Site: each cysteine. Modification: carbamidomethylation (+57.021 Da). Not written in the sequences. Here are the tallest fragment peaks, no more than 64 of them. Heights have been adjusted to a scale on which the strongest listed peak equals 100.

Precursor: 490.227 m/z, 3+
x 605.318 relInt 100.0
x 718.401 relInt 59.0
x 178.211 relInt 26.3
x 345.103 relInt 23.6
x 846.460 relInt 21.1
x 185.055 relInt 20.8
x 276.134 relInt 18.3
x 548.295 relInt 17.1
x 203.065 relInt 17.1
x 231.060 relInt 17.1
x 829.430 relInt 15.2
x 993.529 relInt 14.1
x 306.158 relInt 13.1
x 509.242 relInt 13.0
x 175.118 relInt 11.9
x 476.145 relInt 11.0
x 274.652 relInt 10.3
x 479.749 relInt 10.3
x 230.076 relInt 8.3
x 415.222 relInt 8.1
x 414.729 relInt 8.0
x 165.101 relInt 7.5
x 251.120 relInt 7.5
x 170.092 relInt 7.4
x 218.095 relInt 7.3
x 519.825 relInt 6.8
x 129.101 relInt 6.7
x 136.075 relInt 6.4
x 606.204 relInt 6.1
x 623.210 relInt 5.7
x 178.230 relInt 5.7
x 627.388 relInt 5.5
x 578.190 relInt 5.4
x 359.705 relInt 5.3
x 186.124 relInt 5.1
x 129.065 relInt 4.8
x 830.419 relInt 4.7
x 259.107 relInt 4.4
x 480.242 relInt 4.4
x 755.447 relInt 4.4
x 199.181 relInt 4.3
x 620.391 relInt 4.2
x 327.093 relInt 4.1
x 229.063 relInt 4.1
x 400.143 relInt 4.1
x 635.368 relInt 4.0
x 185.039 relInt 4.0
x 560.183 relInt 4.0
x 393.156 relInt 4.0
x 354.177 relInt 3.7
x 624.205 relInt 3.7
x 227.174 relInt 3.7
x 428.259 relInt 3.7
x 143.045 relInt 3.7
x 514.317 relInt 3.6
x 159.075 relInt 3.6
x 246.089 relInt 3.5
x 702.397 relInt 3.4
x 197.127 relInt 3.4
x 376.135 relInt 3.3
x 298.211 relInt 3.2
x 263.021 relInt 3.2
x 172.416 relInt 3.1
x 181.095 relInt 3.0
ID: DDNMFQIGK[GG]MR
Confidence: 99%
Species: Homo sapiens
Observed mass: 1467.659 Da
Fragment matches: 175.118 y1, 203.065 a2, 218.095 NM-28 internal, 230.076 DN internal, 231.060 b2, 246.089 NM internal, 274.652 y3^2, 276.134 FQ internal, 306.158 y2, 327.093 b3-18, 345.103 b3, 359.705 y5^2, 393.156 NMF internal, 415.222 y6-17^2, 476.145 b4, 548.295 y3, 605.318 y4, 623.210 b5, 718.401 y5, 829.430 y6-17, 846.460 y6, 993.529 y7

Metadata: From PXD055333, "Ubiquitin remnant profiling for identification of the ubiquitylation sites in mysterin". organism=Homo sapiens. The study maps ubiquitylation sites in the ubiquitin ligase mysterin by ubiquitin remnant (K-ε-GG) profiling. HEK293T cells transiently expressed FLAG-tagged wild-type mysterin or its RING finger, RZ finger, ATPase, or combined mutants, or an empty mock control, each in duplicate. Sample conditions: strain: HEK293T; material: cells; genotype: mysterin RING finger and ATPase mutant (H4014N/K2426A/K2775A) overexpression; extract: K-ε-GG ubiquitin remnant peptide enrichment. Enzyme: trypsin. These are HCD spectra acquired on Orbitrap Fusion Lumos.